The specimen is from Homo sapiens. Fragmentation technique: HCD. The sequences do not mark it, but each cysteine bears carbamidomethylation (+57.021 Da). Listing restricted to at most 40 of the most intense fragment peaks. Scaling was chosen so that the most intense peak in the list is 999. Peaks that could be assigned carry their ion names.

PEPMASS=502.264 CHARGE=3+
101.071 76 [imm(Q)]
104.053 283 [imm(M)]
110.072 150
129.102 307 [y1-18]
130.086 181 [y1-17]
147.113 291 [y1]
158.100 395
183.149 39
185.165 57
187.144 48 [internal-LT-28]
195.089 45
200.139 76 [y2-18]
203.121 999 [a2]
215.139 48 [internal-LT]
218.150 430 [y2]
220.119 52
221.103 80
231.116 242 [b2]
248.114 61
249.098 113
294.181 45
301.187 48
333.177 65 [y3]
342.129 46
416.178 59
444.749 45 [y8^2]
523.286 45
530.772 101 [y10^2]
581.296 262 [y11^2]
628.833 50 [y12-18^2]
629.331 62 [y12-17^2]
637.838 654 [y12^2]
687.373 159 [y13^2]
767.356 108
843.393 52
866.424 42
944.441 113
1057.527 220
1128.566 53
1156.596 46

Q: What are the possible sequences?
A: MVLTGDRISAQDAK
Confidence: 99%

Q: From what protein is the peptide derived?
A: Enoyl-CoA hydratase, mitochondrial (ECHS1, P30084), residues 191 to 204.

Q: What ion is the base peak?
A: At m/z 203.121 the ion is a2, which denotes the first 2 residues (MV), charge 1+, minus CO.

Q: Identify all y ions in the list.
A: y1, y2, y3, y8, y10, y11, y12 and y13.

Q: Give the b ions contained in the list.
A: b2.